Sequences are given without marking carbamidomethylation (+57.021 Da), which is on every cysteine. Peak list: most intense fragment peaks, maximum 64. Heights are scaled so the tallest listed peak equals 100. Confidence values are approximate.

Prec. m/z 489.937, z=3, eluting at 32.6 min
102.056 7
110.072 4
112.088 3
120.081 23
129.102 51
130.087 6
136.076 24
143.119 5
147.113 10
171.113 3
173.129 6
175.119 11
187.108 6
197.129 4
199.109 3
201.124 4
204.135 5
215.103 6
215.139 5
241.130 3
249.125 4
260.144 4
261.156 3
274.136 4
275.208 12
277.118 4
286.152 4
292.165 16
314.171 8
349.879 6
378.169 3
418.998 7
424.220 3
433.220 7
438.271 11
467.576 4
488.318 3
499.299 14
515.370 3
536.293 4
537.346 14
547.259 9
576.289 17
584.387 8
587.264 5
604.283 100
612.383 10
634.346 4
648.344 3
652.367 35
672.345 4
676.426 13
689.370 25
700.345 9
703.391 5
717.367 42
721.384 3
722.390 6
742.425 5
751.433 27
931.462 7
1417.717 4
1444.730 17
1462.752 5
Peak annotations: {"y1": 147.113, "y2": 275.208, "y3": 438.271, "y4": 537.346, "y5": 652.367, "y6": 751.433, "b2": 286.152, "b3": 433.220, "b4": 547.259, "b4^2+": 274.136, "b5": 604.283, "b6": 717.367, "b8": 931.462, "y1-H2O": 129.102, "y1-NH3": 130.087, "b5-NH3": 587.264, "b6-NH3": 700.345, "a5": 576.289, "a6": 689.370, "internal GL-CO": 143.119, "internal GL": 171.113, "internal VD-CO": 187.108, "internal VD": 215.103, "internal EF-CO": 249.125, "internal EF": 277.118, "internal YK": 292.165, "internal VDV": 314.171, "internal DVY": 378.169, "immonium E": 102.056, "immonium R-NH3": 112.088, "immonium F": 120.081, "immonium Y": 136.076}
Sequence: REFNGLVDVYKK
Confidence in the match: 99%
Alternatives: n/a
Modifications: none
Molecular formula: C67H106N18O19
Theoretical neutral mass: 1466.7882 Da
Matched intensity: 73%
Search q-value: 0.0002
Protein's organism: Candida albicans
Measured neutral mass: 1466.789 Da
Order taken from the database: R1-E2

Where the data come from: Sample from Candida albicans. Sample conditions: strain: T0; genotype: wild type; material: cells; medium: YPD; time: exponential phase (OD 1.0-1.5). Proteins were digested with trypsin. Measurements were performed with Q Exactive as the instrument.